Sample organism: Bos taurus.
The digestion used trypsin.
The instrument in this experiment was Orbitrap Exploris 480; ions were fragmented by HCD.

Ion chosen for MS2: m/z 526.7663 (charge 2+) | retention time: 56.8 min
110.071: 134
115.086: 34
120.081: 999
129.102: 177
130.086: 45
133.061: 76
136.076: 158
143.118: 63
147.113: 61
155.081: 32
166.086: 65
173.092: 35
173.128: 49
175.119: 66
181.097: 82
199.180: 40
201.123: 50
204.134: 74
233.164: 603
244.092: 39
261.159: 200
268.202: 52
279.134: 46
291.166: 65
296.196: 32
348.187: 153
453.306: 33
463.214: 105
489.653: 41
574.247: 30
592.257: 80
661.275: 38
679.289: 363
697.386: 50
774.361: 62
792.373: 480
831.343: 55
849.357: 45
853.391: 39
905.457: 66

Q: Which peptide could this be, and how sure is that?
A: FLLSEDGSGK (prob. 99%)

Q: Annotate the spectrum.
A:
Imm-F	120.081
a2	233.164
y8	792.373
y7	679.289
b2	261.159
y1-H2O	129.102
y4	348.187
y5	463.214
y6	592.257
y2	204.134
y9	905.457
y3	291.166
y8-H2O	774.361
y1	147.113
int LS	201.123
int LS-CO	173.128
y1-NH3	130.086
y7-H2O	661.275
y6-H2O	574.247

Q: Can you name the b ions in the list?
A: b2.

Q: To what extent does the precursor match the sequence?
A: Error in ppm: -0.5 (calculated m/z 526.7666).